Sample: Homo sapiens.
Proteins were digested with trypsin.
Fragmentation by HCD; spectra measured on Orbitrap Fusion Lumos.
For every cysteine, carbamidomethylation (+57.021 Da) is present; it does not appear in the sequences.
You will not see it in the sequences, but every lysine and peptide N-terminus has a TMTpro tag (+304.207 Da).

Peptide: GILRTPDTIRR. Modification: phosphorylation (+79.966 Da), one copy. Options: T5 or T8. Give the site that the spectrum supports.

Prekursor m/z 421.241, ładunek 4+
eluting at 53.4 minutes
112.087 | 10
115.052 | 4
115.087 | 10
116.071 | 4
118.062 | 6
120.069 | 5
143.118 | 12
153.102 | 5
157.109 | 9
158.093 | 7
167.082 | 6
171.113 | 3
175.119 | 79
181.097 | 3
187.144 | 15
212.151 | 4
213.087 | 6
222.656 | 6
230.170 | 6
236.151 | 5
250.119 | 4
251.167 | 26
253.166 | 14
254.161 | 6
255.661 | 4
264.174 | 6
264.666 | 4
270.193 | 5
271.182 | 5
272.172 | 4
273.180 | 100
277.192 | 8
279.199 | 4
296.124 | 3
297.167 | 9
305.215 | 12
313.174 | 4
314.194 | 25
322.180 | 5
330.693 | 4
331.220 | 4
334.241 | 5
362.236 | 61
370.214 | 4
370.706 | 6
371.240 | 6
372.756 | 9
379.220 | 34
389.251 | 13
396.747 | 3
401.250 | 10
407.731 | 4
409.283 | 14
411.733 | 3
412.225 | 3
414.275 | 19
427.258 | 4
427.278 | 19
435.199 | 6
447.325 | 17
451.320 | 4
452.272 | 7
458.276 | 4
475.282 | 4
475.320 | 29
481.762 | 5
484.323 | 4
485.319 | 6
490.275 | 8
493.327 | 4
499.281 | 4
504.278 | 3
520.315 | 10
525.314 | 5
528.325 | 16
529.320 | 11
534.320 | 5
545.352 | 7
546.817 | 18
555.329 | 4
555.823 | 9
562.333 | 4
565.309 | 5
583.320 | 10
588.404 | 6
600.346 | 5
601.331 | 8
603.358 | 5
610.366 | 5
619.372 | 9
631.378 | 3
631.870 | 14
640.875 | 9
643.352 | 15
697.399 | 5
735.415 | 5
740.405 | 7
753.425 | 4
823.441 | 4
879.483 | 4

The modification lies on T5, hence GILRT[Phospho]PDTIRR. Take y4++ at 273.180, y6++ at 379.220 and y4+ at 545.352: this evidence fits T5 and not T8.

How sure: confident
Assigned peaks: 175.119 is y1+; 331.220 is y2+; 222.656 is y3++; 545.352 is y4+; 273.180 is y4++; 330.693 is y5++; 379.220 is y6++; 362.236 is b1+; 475.320 is b2+; 588.404 is b3+; 372.756 is b4++; 157.109 is y1-H2O+; 158.093 is y1-NH3+; 314.194 is y2-NH3+; 427.278 is y3-NH3+; 528.325 is y4-NH3+; 264.174 is y4-H2O++; 264.666 is y4-NH3++; 643.352 is y5-NH3+; 322.180 is y5-NH3++; 740.405 is y6-NH3+; 370.214 is y6-H2O++; 370.706 is y6-NH3++; 555.329 is y9-H3PO4++; 414.275 is b5-H3PO4++; 520.315 is b7-H3PO4++; 334.241 is a1+; 447.325 is a2+; 396.747 is prec-H3PO4++++; 213.087 is internal PD; 270.193 is internal LR; 371.240 is internal TIR; 583.320 is internal PDTIR; 112.087 is imm. R-NH3; 305.215 is whole tag